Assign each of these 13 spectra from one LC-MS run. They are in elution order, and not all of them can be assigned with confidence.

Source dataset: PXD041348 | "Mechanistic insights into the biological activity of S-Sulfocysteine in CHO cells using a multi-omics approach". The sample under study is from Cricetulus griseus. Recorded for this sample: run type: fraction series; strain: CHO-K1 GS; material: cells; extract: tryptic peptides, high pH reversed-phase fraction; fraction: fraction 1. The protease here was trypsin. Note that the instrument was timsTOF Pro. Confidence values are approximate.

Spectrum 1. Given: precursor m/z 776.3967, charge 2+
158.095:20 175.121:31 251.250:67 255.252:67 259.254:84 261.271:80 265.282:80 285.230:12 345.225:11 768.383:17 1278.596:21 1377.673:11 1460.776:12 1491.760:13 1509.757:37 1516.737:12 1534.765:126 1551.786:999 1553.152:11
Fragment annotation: 175.121: y(1) +R | 345.225: y(3) +AV | 1278.596: b(8) | 1377.673: b(9) +V | 158.095: y(1)-NH3 | 1551.786: precursor
Best match: [+304.2071]-RQC[+57.0215]EAEEAVR (0.90)

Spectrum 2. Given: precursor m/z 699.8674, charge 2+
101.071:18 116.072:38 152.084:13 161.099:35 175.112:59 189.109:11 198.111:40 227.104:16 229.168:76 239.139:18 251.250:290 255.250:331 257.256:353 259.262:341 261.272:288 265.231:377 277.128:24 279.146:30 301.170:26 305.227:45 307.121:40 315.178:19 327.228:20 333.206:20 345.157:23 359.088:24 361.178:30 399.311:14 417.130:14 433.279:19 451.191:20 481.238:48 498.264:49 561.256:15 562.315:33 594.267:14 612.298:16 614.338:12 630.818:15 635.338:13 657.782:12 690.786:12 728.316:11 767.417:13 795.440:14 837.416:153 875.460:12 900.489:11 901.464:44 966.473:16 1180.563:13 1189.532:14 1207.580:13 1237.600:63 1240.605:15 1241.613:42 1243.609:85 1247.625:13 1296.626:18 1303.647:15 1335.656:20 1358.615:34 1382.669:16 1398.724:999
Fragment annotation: 498.264: y(4) | 612.298: y(5) +N | 837.416: y(7) +PQ | 966.473: y(8) +E | 433.279: b(1) +[+304.2071]-Q | 562.315: b(2) +E | 901.464: b(5) +PQN | 481.238: y(4)-NH3 | 1207.580: b(8)-NH3 | 1398.724: precursor | 101.071: immonium Q
Best match: [+304.2071]-QEPQNPPER (0.90)

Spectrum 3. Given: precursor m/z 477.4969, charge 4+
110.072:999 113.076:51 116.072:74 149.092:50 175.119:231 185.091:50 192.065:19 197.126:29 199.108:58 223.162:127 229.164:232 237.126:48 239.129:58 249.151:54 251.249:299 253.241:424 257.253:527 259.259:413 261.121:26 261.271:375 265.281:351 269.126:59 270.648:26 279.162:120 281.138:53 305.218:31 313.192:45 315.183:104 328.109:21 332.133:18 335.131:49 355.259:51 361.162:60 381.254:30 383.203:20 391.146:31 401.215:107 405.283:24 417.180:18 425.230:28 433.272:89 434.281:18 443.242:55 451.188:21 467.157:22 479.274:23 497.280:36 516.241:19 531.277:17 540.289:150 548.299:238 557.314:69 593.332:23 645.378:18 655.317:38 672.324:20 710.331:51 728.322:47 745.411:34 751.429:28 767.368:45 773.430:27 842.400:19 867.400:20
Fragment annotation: 175.119: y(1) +R | 557.314: y(4) +PER | 279.162: y(4)++ | 433.272: b(1) +[+304.2071]-Q | 548.299: b(2) +D | 540.289: y(4)-NH3 | 270.648: y(4)-NH3++ | 655.317: y(5)-NH3 | 867.400: y(7)-NH3 | 531.277: b(2)-NH3 | 383.203: PER internal | 110.072: immonium H
Best match: [+304.2071]-QDPQLHPDDPERR (0.90)

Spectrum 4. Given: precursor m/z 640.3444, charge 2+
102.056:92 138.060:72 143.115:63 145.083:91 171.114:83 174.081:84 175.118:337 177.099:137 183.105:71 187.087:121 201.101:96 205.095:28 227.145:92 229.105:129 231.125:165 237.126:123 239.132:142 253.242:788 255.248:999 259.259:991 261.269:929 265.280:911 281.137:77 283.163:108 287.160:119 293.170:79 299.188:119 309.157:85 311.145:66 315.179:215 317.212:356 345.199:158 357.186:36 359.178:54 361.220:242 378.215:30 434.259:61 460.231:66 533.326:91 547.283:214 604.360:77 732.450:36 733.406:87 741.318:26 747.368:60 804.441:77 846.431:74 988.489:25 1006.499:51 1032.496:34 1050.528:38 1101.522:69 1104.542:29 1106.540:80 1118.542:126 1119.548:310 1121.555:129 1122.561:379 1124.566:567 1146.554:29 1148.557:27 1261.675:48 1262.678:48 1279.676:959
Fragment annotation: 175.118: y(1) +R | 361.220: y(3) +SV | 547.283: y(5) +AD | 747.368: y(7) +AE | 846.431: y(8) +V | 434.259: b(1) +[+304.2071]-E | 533.326: b(2) +V | 604.360: b(3) +A | 733.406: b(4) +E | 804.441: b(5) +A | 1006.499: b(7) +DS | 988.489: b(7)-H2O | 1279.676: precursor | 102.056: immonium E
Best match: [+304.2071]-EVAEADSVR (0.90)

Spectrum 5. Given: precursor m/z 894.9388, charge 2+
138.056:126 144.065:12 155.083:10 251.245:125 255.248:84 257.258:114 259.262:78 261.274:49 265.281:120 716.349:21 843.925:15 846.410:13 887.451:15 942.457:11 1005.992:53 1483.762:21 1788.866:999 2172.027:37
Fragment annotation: 942.457: y(10) | 1788.866: precursor
Best match: [+304.2071]-DSNPEGPGSERGPSV (0.60); or none of these (0.40)

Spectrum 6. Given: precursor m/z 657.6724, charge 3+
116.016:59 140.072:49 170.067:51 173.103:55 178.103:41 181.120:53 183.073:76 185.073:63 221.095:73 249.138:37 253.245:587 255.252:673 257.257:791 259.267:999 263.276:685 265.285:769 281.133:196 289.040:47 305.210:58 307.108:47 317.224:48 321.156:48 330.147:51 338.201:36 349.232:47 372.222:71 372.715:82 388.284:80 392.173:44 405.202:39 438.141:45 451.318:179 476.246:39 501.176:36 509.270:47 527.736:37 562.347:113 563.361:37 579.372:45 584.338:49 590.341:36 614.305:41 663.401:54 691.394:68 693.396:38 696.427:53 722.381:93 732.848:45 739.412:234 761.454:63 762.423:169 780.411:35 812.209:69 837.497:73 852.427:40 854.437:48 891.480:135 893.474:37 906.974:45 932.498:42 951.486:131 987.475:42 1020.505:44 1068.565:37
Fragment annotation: 451.318: y(1) +K[+304.2071] | 579.372: y(2) +Q | 739.412: y(3) +C[+57.0215] | 854.437: y(4) +D | 951.486: y(5) +P | 476.246: y(5)++ | 762.423: b(4) | 891.480: b(5) +E | 1020.505: b(6) +E | 562.347: y(2)-NH3 | 722.381: y(3)-NH3 | 183.073: b(2)-H2O | 372.715: b(4)-H2O++
Best match: [+42.0106]-GTEK[+304.2071]EEPDC[+57.0215]QK[+304.2071] (0.99)

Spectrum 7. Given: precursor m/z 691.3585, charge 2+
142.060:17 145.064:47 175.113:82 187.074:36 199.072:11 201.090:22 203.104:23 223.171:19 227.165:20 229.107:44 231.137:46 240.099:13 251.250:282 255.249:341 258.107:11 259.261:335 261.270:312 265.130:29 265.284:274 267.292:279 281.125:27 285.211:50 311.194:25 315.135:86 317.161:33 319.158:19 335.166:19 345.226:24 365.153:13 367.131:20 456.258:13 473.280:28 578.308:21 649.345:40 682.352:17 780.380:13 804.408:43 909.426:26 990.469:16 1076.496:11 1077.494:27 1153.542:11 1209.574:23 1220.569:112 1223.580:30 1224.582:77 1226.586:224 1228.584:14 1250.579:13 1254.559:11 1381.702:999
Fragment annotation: 345.226: y(3) +GLR | 473.280: y(4) +Q | 804.408: y(7) +AME | 990.469: y(9) +GE | 578.308: b(3) +[+304.2071]-SGE | 649.345: b(4) +A | 780.380: b(5) +M | 909.426: b(6) +E | 456.258: y(4)-NH3 | 1076.496: b(8)-H2O | 1077.494: b(8)-NH3 | 682.352: precursor-H2O++ | 1381.702: precursor
Best match: [+304.2071]-SGEAMEQGLR (0.90)

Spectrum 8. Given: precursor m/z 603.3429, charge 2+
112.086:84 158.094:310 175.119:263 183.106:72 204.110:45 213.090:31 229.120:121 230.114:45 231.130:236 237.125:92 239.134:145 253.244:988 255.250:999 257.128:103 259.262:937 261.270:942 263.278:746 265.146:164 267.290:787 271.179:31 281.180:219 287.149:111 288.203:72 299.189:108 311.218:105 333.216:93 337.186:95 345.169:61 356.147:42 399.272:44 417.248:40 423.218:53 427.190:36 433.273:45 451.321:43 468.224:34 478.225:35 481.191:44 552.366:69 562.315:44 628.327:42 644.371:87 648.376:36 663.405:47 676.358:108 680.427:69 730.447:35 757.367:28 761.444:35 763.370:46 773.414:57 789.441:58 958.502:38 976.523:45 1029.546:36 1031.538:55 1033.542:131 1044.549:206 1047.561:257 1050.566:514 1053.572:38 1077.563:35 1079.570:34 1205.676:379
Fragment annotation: 175.119: y(1) +R | 288.203: y(2) +L | 417.248: y(3) +E | 644.371: y(5) +NL | 773.414: y(6) +E | 433.273: b(1) +[+304.2071]-Q | 562.315: b(2) +E | 676.358: b(3) +N | 789.441: b(4) +L | 158.094: y(1)-NH3 | 271.179: y(2)-NH3 | 761.444: a(4) | 1205.676: precursor | 112.086: immonium R-NH3
Best match: [+304.2071]-QENLELR (0.90)

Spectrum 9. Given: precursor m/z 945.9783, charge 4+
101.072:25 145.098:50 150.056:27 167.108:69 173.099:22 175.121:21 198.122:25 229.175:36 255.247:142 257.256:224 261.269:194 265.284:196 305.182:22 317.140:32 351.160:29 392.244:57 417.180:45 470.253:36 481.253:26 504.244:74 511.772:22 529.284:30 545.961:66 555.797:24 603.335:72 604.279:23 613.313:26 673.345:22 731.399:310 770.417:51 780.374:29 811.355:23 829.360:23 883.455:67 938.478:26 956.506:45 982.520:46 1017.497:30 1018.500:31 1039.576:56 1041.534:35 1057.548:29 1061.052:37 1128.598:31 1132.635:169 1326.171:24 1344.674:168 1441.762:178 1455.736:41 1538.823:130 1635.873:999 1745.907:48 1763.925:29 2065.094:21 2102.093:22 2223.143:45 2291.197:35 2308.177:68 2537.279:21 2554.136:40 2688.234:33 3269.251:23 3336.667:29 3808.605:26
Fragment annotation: 175.121: y(1) +R | 1132.635: y(7) | 1441.762: y(10) +PPD | 481.253: y(10)+++ | 1538.823: y(11) +P | 1635.873: y(12) +P | 545.961: y(12)+++ | 1763.925: y(13) +Q | 1061.052: y(17)++ | 1017.497: y(26)+++ | 392.244: b(1) +[+304.2071]-S | 603.335: b(3) +PN | 731.399: b(4) +Q | 956.506: b(6) +PQ | 1057.548: b(7) +T | 1128.598: b(8) +A | 1344.674: b(10) +DT | 1745.907: y(13)-H2O | 2291.197: y(19)-H2O | 504.244: PPPPD internal | 101.072: immonium Q
Best match: [+304.2071]-SPNQPQTADTQSTGTAQQPPPPDPK[+304.2071]PDESR (0.90)

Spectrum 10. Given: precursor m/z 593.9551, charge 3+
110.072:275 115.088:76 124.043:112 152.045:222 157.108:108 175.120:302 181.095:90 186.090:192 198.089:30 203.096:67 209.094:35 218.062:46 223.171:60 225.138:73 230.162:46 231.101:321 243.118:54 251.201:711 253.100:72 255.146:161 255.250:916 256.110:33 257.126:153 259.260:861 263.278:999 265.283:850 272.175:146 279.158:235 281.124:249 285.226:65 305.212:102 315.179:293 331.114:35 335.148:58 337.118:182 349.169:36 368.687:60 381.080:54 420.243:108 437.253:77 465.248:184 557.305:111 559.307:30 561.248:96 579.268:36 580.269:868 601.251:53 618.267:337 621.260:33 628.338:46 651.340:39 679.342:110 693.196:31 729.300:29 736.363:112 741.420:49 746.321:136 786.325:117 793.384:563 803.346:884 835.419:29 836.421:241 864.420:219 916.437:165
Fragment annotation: 175.120: y(1) +R | 272.175: y(2) +P | 561.248: y(4) +C[+57.0215]E | 281.124: y(4)++ | 618.267: y(5) +G | 746.321: y(6) +Q | 803.346: y(7) +G | 916.437: y(8) +L | 465.248: b(1) +[+304.2071]-C[+57.0215] | 580.269: b(2) +D | 679.342: b(3) +V | 736.363: b(4) +G | 793.384: b(5) +G | 864.420: b(6) +A | 157.108: y(1)-H2O | 255.146: y(2)-NH3 | 601.251: y(5)-NH3 | 729.300: y(6)-NH3 | 786.325: y(7)-NH3 | 437.253: a(1) | 651.340: a(3) | 836.421: a(6) | 305.212: cleaved tag
Best match: [+304.2071]-C[+57.0215]DVGGALGQGC[+57.0215]EPR (0.99)

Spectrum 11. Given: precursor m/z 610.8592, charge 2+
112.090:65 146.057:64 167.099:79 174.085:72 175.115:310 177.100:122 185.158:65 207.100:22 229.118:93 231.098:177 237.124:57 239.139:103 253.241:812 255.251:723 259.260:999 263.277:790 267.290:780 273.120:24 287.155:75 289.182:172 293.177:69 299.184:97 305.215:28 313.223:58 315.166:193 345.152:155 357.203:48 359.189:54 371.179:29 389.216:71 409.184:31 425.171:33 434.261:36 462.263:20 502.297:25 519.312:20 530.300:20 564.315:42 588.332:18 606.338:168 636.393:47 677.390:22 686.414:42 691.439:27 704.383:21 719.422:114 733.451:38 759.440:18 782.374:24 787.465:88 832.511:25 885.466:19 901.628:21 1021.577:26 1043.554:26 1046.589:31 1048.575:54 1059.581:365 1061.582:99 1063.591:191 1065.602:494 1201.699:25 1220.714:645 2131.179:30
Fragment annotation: 389.216: y(3) +VDR | 502.297: y(4) +L | 686.414: y(6) +AL | 787.465: y(7) +T | 434.261: b(1) +[+304.2071]-E | 606.338: b(3) +TA | 719.422: b(4) +L | 832.511: b(5) +L | 1046.589: b(7) +VD | 273.120: y(2)-NH3 | 299.184: y(5)-H2O++ | 588.332: b(3)-H2O | 1220.714: precursor | 305.215: cleaved tag
Best match: [+304.2071]-ETALLVDR (0.90)

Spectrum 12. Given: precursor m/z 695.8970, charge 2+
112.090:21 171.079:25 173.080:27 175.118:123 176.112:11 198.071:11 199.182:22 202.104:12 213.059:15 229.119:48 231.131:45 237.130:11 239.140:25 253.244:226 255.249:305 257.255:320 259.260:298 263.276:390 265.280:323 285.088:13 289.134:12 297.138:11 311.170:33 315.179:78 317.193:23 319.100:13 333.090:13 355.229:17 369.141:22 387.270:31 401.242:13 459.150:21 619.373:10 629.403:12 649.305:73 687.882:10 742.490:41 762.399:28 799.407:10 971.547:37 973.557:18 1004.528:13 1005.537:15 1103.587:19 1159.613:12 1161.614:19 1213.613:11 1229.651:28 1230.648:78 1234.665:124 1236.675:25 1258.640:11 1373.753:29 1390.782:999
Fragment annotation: 175.118: y(1) +R | 387.270: y(3) +VL | 629.403: y(5) +IE | 742.490: y(6) +I | 971.547: y(8) +ND | 649.305: b(3) +[+304.2071]-DND | 762.399: b(4) +I | 1004.528: b(6) +IE | 1103.587: b(7) +V | 1390.782: precursor | 1005.537: b(6) isotope
Best match: [+304.2071]-DNDIIEVLR (0.90)

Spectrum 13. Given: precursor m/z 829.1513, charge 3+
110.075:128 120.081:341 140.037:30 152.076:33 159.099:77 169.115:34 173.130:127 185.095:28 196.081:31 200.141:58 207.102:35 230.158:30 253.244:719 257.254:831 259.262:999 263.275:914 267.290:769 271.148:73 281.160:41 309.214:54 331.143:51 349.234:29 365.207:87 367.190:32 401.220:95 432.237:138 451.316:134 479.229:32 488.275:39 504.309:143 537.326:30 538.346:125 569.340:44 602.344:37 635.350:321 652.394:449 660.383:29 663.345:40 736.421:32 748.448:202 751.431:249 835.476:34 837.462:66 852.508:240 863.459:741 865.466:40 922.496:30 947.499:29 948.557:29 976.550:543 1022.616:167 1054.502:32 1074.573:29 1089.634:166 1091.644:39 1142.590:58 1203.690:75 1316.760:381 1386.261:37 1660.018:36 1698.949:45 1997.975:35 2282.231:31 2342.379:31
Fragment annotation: 451.316: y(1) +K[+304.2071] | 538.346: y(2) +S | 652.394: y(3) +N | 852.508: y(5) +TV | 1022.616: y(7) +GL | 504.309: b(2) +[+304.2071]-QA | 635.350: b(3) +M | 748.448: b(4) +I | 863.459: b(5) +D | 976.550: b(6) +I | 1089.634: b(7) +I | 1203.690: b(8) +N | 1316.760: b(9) +L | 835.476: y(5)-NH3 | 948.557: y(6)-NH3 | 120.081: immonium F
Best match: [+304.2071]-QAMIDIINLFGLTVNSK[+304.2071] (0.99)